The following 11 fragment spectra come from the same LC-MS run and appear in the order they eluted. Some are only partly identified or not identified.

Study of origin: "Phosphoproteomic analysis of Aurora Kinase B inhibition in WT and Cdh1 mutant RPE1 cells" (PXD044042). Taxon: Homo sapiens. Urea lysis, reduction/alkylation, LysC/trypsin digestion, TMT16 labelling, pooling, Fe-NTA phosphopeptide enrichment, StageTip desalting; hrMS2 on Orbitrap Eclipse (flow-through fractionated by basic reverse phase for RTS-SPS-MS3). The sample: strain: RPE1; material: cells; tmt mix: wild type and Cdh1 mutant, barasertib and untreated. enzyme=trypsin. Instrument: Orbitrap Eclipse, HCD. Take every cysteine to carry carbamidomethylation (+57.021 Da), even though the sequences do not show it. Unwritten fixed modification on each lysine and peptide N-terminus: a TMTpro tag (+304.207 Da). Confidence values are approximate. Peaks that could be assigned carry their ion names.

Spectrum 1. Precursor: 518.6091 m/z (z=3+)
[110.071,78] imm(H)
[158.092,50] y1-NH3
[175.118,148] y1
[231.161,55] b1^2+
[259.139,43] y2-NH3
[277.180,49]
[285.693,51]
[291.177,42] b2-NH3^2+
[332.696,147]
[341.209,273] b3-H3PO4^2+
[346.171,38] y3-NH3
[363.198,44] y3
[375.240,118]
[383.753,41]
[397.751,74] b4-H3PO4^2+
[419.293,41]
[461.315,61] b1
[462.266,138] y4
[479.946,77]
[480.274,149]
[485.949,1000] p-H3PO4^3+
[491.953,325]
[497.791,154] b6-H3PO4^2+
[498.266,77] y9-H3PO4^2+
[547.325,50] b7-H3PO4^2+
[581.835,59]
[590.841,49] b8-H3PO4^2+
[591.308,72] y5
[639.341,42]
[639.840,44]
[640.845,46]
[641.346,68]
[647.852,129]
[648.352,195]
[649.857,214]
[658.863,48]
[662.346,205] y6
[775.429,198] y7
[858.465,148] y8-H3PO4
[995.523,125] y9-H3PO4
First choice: RHT(ph)LAEVSTR, confident, 99%

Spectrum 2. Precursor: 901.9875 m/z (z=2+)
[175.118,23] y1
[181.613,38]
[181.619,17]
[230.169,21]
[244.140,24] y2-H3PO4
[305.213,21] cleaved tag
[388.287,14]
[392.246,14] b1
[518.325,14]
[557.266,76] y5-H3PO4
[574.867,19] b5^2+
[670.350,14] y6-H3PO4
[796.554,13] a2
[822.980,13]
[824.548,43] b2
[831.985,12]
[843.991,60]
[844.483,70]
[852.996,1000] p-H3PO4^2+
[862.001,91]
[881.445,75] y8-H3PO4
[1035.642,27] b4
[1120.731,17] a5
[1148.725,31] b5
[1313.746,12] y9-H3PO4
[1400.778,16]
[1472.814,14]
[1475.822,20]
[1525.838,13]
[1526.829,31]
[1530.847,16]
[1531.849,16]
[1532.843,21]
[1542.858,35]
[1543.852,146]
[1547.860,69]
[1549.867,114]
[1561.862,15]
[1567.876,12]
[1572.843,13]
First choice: SKPNLPSES(ph)R, probable, 85%; else SKPNLPS(ph)ESR, unlikely, 15%
Positional isomers that this scan does not fully resolve.

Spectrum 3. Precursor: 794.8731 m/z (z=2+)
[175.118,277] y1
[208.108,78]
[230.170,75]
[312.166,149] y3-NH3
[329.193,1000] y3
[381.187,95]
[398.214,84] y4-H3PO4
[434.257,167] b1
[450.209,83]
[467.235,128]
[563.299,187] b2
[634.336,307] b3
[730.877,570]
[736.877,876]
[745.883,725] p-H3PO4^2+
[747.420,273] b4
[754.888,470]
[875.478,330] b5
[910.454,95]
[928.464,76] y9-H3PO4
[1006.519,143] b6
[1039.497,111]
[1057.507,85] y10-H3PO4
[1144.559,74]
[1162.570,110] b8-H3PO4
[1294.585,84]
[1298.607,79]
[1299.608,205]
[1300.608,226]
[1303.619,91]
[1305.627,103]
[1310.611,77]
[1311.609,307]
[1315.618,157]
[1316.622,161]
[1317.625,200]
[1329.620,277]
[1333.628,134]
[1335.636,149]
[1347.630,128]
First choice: EEALQMSS(ph)PGR, confident, 98%

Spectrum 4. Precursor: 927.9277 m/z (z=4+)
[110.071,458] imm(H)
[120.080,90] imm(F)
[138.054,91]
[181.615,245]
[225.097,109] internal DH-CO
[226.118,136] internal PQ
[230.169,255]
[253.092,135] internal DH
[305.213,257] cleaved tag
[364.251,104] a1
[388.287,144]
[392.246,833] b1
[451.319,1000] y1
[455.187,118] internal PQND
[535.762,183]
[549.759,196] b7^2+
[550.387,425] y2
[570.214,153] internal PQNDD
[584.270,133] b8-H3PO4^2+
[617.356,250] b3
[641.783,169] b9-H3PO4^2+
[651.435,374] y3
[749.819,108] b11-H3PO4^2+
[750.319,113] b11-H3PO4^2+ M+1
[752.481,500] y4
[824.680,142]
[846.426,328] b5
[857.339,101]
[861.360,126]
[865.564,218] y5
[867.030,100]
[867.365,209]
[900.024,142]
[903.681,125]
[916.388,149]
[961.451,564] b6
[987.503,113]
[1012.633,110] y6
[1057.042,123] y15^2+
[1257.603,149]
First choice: SPQNDDHS(ph)DTDSEENRDNQQFLTTVK, confident, 98%

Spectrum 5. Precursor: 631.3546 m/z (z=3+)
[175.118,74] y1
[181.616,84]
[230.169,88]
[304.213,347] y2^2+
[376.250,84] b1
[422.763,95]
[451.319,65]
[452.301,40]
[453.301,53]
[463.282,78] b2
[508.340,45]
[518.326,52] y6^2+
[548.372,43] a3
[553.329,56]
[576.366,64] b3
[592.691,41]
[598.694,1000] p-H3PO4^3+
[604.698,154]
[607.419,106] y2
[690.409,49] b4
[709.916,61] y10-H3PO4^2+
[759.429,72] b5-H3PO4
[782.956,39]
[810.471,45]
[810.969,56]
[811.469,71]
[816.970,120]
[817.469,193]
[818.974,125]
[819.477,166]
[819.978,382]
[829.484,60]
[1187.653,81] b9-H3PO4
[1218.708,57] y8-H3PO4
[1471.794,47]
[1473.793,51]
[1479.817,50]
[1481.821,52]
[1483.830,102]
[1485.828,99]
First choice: ASINS(ph)LLSDKR, probable, 85%; else ASINSLLS(ph)DKR, unlikely, 10%
Positional isomers that this scan does not fully resolve.

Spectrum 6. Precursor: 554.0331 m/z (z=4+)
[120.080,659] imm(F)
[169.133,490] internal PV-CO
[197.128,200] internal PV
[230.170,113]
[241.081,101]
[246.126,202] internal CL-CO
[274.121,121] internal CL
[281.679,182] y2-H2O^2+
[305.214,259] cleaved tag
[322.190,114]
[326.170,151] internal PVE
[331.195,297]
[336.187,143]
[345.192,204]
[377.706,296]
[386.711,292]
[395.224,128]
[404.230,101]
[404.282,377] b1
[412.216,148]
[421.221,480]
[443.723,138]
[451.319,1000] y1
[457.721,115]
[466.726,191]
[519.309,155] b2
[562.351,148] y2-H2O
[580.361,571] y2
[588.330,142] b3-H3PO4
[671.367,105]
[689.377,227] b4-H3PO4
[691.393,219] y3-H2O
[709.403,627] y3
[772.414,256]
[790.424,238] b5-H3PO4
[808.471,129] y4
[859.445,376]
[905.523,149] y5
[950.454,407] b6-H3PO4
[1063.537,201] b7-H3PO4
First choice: VDS(ph)TTCLFPVEEK, probable, 85%; else VDST(ph)TCLFPVEEK, unlikely, 10%
Positional isomers that this scan does not fully resolve.

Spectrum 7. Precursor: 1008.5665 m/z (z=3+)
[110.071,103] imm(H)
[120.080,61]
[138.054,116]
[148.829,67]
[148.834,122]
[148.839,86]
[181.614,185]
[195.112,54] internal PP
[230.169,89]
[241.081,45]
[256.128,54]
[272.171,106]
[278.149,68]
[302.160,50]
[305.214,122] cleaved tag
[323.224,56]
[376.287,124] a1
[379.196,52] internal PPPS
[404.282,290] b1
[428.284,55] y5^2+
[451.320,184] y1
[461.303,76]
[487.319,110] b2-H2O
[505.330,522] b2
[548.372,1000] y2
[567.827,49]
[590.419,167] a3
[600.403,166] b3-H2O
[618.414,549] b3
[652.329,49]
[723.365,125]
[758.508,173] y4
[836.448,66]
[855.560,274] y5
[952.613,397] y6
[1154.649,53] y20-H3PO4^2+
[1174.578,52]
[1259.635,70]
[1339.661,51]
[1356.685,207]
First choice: VTIPPPSSSVAISNHVT(ph)PPPIPK, unlikely, 30%; else VTIPPPS(ph)SSVAISNHVTPPPIPK, unlikely, 20%; else VTIPPPSS(ph)SVAISNHVTPPPIPK, unlikely, 15%; else VTIPPPSSS(ph)VAISNHVTPPPIPK, unlikely, 15%
Positional isomers that this scan does not fully resolve.

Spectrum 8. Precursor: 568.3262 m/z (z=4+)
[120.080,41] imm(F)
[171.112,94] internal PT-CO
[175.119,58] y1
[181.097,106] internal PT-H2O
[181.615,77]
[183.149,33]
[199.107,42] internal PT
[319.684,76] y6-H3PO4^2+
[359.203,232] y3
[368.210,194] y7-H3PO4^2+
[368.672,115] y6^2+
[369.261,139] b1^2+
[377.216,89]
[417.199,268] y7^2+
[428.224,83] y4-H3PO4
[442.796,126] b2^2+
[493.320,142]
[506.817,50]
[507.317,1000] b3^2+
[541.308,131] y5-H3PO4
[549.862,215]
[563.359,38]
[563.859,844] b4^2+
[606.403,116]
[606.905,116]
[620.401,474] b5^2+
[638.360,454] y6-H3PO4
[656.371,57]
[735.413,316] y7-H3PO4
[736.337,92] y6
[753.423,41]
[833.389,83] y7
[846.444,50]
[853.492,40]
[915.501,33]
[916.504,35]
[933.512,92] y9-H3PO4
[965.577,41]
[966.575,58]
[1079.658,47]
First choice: KFELLPTPPLS(ph)PSR, confident, 99%

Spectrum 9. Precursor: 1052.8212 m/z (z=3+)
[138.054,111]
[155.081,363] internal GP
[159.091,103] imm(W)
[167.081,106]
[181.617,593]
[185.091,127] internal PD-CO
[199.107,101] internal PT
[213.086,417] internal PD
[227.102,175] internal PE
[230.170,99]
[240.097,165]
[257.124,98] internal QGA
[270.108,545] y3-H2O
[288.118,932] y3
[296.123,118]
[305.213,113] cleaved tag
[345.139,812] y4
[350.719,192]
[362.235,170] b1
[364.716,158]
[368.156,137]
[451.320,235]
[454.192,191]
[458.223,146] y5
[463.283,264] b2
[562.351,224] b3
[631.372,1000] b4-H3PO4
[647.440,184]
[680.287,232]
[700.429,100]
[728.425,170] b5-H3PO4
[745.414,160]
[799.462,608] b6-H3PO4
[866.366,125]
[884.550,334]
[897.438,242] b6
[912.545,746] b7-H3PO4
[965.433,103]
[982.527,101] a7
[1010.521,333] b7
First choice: GTVS(ph)PALPTGES(ph)PEWVQEQGALLGPDG, probable, 85%

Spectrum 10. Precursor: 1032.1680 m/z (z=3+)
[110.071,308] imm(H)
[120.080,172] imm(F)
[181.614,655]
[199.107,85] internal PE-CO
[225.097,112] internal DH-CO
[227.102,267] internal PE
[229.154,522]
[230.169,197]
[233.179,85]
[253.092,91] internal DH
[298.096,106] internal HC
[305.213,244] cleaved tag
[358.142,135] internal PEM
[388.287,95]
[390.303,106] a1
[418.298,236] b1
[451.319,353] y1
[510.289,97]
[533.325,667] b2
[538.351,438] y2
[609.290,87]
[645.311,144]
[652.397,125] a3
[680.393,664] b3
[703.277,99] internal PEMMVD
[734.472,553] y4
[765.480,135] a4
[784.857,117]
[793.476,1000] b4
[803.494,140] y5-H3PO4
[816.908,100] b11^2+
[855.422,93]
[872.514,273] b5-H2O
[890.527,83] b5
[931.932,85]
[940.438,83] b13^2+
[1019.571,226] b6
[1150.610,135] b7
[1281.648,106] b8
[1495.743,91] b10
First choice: LDFLPEMMVDHCSLNSS(ph)PVSK, probable, 95%

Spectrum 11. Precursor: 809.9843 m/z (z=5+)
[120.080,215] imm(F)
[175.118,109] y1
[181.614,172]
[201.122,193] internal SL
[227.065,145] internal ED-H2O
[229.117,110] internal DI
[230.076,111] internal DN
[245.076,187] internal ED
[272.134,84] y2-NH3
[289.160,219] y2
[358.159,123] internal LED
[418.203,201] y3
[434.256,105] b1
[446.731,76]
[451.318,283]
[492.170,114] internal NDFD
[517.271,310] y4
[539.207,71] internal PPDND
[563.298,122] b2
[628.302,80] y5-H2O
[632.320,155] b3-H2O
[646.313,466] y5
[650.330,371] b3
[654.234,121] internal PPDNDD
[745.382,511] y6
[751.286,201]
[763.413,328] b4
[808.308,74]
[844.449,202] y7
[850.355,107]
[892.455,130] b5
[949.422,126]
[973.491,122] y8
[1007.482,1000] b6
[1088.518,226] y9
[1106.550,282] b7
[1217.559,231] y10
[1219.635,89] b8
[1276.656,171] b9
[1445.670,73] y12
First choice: EESLEDVLGPPPDNDDVVNDFDIEDEVVEVENR, confident, 99%